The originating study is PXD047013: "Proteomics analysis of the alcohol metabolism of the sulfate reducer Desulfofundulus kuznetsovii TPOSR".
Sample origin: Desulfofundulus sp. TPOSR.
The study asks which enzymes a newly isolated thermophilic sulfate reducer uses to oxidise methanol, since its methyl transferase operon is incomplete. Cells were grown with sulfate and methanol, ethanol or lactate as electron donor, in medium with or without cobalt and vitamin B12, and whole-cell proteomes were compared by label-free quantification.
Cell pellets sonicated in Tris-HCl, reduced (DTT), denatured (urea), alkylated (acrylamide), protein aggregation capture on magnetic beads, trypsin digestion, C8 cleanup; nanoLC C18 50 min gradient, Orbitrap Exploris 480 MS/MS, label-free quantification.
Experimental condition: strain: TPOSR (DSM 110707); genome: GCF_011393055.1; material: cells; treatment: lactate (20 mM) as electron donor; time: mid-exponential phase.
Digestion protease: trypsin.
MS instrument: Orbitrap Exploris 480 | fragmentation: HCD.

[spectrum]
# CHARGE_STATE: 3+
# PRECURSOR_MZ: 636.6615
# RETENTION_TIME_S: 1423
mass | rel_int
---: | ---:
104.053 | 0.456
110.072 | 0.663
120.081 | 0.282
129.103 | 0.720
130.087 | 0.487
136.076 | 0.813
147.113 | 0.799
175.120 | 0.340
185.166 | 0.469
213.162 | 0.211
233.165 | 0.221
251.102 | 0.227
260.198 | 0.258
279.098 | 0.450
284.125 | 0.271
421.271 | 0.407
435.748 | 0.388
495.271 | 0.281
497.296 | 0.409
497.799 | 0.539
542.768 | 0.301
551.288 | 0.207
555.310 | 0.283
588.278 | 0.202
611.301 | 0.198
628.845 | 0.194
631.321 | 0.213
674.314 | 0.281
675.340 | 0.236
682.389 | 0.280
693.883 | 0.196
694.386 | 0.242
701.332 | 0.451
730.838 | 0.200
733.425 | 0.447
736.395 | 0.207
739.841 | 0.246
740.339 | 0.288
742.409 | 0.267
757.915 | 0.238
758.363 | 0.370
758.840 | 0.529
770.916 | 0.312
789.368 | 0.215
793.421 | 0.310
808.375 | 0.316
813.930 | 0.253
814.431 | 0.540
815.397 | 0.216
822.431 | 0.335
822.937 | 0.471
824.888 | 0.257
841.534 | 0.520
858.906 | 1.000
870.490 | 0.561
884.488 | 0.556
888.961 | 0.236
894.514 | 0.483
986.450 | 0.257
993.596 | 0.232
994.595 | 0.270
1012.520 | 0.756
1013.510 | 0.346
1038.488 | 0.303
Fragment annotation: 147.113: y1; 260.198: y2; 733.425: y7; 870.490: y8; 435.748: y8++; 808.375: b8; 1038.488: b10; 588.278: b11++; 674.314: b13++; 739.841: b14++; 789.368: b15++; 824.888: b16++; 129.103: y1-H2O; 130.087: y1-NH3; 730.838: b14-H2O++; 104.053: immonium M; 110.072: immonium H; 740.339: b14++ isotope
Candidates, best first:
  LGSHNANNMVHATMVALK | 0.90
Chemical formula: C80H134N26O24S2
Calculated monoisotopic mass: 1906.9506 Da
Error: +6.3 ppm
Bond coverage: 8 of 17
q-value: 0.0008
From protein: Small ribosomal subunit protein uS5 (rpsE, A0A1M6G9G6)
Measured neutral mass: 1906.963 Da
Stretches of unproven order: L1-N8, M9-V10, A12-T13